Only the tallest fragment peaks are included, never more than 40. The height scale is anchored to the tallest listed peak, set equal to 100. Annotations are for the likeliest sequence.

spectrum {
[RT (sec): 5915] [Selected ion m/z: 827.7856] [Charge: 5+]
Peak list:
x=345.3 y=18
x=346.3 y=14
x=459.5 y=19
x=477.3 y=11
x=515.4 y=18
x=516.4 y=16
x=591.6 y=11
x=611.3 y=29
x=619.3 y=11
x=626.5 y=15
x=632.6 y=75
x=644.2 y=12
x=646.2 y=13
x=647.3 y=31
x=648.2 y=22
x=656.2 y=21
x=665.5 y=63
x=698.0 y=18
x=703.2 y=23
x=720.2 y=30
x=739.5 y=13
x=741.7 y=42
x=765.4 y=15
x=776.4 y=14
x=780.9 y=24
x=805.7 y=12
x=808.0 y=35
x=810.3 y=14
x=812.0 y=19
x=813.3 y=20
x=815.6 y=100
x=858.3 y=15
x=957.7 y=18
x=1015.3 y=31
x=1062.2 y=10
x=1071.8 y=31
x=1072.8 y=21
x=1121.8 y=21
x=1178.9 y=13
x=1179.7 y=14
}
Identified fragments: y7 2+ at 459.5, y11 2+ at 720.2, y12 2+ +L at 776.4, y15 2+ +AQY at 957.7, y16 2+ +D at 1015.3, y17 2+ +L at 1071.8, y19 2+ +DV at 1178.9, b7 2+ at 477.3, b11 2+ at 698.0, b16 3+ at 665.5, b17 3+ +L at 703.2, b18 3+ +D at 741.7, b19 3+ +A at 765.4, b20 3+ +Q at 808.0
What it could be: {"[TMT6plex]-SGAQNEHDNLVTM[Oxidation]HDVLDAQYLYDNEHEEAYLR": "90%"}
Formula: C174[13C]4H265N48[15N]O63S
Theoretical neutral mass: 4133.8864 Da
Mass error: +1.3 ppm
Bond coverage: 11 of 32
Source protein: Centromere/microtubule-binding protein cbf5 (PAPYR_3224, A0ABQ8UN45)
Position in protein: 229-261
Species: Paratrimastix pyriformis
Precursor neutral mass: 4133.892 Da

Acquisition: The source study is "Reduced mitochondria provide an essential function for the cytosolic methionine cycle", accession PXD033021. Taxonomy: Paratrimastix pyriformis. Sample details: material: cells; tmt channels: differential centrifugation subcellular fractions (LOPIT). Digested with trypsin. Instrument: Orbitrap Fusion, CID. Fragments were measured at unit resolution, so match them within 0.5 m/z.